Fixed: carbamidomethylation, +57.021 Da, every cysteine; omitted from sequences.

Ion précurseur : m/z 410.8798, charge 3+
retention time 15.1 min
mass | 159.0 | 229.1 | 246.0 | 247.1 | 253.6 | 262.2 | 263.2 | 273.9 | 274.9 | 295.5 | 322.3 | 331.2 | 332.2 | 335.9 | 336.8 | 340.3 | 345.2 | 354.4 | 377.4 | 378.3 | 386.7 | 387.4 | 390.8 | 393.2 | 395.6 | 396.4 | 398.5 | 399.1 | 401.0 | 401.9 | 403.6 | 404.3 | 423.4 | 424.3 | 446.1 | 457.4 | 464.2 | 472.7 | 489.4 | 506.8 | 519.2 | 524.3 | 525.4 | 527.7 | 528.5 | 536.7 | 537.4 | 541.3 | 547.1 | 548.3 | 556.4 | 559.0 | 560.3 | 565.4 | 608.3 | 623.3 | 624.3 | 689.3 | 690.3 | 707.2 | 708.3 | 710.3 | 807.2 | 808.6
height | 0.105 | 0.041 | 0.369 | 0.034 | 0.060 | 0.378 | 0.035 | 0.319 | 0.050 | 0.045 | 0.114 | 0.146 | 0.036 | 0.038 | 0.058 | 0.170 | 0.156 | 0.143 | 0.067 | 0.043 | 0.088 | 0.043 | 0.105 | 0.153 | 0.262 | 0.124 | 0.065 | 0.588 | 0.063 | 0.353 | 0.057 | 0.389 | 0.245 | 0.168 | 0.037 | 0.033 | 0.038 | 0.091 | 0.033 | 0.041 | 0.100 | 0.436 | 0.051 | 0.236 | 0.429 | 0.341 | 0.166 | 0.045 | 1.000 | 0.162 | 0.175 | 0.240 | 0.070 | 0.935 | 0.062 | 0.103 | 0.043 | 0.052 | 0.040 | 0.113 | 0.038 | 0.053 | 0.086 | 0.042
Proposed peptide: TGQHPSVTTFR
Assignment confidence: firm, 99%
Other candidates: none close
Formula: C53H83N17O17 | Calculated monoisotopic mass: 1229.6153 Da | Precursor mass error: +1.9 ppm | Cleavages seen: 8 of 10 | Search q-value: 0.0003 | Neutral mass: 1229.618 Da
What each peak is: 322.3: y2 +FR; 423.4: y3 +T; 524.3: y4 +T; 623.3: y5 +V; 404.3: y7^2+ +PS; 472.7: y8^2+ +H; 536.7: y9^2+ +Q; 565.4: y10^2+ +G; 159.0: b2 +TG; 608.3: b6; 707.2: b7 +V; 354.4: b7^2+; 808.6: b8 +T; 556.4: y10-18^2+; 345.2: b7-18^2+; 525.4: y4 13C; 624.3: y5 13C; 708.3: b7 13C

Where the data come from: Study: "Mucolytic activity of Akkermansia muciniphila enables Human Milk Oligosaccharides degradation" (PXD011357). The sample is from Akkermansia muciniphila ATCC BAA-835. Conditions of this sample: strain: Muc T (ATCC BAA-835); material: cells; genotype: wild type; medium: basal medium with 0.5% purified mucin; time: 15 h. The protease here was trypsin. Mass spectrometer LTQ Orbitrap, fragmentation CID. Fragment tolerance: 0.5 m/z.